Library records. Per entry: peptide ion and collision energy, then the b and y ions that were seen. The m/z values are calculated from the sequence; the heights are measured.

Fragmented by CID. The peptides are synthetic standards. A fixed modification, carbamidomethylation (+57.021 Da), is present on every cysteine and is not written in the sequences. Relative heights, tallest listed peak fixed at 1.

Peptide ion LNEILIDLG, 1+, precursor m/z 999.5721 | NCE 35
357.177;0.03 [b3],
470.261;0.07 [b4],
530.318;0.03 [y5],
583.345;0.13 [b5],
643.403;0.01 [y6],
696.429;0.23 [b6],
811.456;0.45 [b7],
924.540;1.00 [b8]

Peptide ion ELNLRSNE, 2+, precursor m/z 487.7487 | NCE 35
349.135;0.06 [y3],
414.222;0.28 [b7(2+)],
470.261;1.00 [b4],
505.237;0.12 [y4],
732.363;0.06 [y6],
827.437;0.09 [b7]

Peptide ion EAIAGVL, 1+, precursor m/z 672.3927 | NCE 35
314.171;0.03 [b3],
359.229;0.04 [y4],
385.208;0.05 [b4],
442.230;0.07 [b5],
472.313;0.04 [y5],
541.298;1.00 [b6]

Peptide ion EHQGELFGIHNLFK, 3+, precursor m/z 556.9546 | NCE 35
267.109;0.06 [b2],
294.181;0.03 [y2],
329.687;0.09 [y5(2+)],
414.740;0.11 [y7(2+)],
488.274;0.09 [y8(2+)],
521.308;0.09 [y4],
544.816;1.00 [y9(2+)],
637.848;0.54 [y11(2+)],
658.367;0.20 [y5],
688.341;0.03 [b12(2+)],
694.315;0.17 [b6],
701.878;0.57 [y12(2+)],
761.875;0.11 [b13(2+)],
771.451;0.06 [y6],
828.473;0.11 [y7],
975.541;0.03 [y8]